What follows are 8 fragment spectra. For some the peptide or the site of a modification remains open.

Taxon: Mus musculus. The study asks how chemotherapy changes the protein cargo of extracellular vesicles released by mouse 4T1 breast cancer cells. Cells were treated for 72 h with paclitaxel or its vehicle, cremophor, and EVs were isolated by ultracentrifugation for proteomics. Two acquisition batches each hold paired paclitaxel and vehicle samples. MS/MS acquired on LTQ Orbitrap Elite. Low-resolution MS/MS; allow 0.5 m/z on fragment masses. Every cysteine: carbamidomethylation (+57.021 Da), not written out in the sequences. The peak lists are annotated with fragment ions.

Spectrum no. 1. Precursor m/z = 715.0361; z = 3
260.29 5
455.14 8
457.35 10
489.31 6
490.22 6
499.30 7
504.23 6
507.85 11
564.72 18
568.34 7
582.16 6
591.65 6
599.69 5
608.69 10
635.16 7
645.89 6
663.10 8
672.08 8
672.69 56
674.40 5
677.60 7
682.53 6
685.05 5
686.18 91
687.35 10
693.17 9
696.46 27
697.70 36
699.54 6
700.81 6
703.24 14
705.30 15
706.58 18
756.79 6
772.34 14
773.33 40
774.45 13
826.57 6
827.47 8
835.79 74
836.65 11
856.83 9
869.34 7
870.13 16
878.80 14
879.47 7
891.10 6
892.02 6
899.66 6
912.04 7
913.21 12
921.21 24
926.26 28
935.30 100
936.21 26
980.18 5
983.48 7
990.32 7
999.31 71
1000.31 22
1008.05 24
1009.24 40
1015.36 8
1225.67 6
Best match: unidentified

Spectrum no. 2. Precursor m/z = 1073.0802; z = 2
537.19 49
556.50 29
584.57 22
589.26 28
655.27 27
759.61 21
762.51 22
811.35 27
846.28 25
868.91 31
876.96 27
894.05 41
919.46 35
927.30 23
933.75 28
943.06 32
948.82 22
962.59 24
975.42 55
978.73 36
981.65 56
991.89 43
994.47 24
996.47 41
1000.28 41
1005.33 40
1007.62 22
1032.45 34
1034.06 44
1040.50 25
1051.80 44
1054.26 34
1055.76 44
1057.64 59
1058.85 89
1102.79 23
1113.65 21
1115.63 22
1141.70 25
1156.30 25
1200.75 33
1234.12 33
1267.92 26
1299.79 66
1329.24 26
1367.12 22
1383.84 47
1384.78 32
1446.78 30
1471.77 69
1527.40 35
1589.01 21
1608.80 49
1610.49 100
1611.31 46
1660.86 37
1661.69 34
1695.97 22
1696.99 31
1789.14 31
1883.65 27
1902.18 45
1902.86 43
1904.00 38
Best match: not identified

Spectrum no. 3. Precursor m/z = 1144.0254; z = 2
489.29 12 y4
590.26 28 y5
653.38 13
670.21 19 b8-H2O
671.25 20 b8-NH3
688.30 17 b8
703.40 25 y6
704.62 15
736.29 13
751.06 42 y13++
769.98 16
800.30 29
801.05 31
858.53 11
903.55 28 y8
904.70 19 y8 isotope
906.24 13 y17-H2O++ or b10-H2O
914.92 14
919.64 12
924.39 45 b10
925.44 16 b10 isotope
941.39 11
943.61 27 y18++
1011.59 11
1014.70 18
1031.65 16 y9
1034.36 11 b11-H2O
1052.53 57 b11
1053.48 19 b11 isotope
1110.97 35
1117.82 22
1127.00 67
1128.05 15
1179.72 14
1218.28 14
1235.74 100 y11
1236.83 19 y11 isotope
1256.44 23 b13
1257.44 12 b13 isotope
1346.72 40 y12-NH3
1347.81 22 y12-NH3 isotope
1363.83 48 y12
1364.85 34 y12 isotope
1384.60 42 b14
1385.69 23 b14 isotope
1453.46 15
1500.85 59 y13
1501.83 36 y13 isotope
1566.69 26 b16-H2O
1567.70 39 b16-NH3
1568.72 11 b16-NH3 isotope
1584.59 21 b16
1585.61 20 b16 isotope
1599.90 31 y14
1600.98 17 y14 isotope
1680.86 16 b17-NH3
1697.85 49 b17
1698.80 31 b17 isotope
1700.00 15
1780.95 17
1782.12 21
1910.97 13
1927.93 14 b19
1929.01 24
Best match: (-nh3)-CSGNGGGDVHQGFQSLLTEVNK
Match probability: 0.99
Protein's organism: Mus musculus | Order not shown by the fragments: C1-N4, G5-D8, G12-F13, S15-L16, V20-K22

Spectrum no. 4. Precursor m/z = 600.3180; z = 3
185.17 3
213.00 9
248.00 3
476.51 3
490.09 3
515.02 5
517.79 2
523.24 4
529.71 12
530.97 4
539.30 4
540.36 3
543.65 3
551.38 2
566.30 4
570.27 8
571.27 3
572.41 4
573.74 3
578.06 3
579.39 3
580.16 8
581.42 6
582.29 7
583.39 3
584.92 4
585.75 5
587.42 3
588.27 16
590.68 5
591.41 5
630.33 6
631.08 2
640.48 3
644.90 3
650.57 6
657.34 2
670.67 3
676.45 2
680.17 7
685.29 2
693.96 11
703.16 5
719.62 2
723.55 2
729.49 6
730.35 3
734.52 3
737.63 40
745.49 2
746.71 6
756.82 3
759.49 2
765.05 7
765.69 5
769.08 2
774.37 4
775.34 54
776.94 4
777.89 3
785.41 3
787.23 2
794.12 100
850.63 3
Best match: no reliable match

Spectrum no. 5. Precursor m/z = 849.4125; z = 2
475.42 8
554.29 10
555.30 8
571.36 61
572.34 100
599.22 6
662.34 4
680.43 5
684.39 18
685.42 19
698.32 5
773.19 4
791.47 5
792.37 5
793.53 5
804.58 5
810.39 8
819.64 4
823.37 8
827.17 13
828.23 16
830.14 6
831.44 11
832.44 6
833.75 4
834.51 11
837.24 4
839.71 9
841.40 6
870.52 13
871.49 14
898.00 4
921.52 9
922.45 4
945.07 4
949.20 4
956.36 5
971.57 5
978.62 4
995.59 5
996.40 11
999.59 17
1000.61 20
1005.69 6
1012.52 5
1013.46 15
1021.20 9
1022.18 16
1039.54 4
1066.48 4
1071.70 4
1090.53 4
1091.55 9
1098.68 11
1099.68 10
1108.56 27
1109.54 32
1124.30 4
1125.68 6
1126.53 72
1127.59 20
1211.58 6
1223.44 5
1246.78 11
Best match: none found

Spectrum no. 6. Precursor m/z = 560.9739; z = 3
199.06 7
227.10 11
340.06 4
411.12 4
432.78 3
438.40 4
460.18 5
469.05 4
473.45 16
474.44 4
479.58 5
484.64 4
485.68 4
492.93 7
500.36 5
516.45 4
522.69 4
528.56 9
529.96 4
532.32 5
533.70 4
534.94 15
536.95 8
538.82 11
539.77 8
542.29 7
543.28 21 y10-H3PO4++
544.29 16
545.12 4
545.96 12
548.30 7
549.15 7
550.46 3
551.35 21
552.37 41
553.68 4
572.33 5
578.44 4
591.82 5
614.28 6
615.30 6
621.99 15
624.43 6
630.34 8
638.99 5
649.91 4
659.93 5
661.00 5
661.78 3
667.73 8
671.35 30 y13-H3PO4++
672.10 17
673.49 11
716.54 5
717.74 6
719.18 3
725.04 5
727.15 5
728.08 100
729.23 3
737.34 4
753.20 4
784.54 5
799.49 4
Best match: (ac)-SLVVGQKISTKS(ph)VGR
Match probability: 0.30
Also possible: (ac)-SLVVGQKIST(ph)KSVGR, probability 0.25; (ac)-SLVVGQKIS(ph)TKSVGR, probability 0.20; (ac)-S(ph)LVVGQKISTKSVGR, probability 0.10
The doubt is over which residue is modified.
Protein's organism: Mus musculus

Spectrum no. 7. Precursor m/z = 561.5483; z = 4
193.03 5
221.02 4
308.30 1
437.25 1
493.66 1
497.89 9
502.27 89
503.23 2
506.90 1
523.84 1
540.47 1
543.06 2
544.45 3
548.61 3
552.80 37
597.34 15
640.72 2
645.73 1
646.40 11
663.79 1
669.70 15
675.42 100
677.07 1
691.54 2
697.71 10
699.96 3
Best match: unknown

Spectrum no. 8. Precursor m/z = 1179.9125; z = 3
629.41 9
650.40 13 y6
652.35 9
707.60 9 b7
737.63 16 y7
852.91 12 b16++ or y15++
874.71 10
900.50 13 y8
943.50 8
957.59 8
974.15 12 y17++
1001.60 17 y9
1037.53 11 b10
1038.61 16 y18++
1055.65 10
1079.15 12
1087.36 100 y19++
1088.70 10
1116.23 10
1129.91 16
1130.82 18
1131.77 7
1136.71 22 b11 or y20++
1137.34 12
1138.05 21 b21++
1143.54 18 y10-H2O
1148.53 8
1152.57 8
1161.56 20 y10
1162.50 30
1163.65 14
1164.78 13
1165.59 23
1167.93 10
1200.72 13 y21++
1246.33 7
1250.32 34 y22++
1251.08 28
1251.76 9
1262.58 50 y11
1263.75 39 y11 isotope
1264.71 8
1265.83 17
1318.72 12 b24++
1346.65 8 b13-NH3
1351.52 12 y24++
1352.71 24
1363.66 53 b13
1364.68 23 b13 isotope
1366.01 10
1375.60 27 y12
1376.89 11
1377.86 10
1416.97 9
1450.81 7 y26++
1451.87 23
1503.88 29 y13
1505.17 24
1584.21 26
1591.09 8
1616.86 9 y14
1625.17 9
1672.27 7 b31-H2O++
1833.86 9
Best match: KGSVYTAQSDVQVPENESIKLTCTYSGFSSPR via the M+2 peak
Match probability: 0.98
Protein's organism: Mus musculus | Order not shown by the fragments: K1-T6, S9-D10, Q12-V13, N16-S18, G27-R32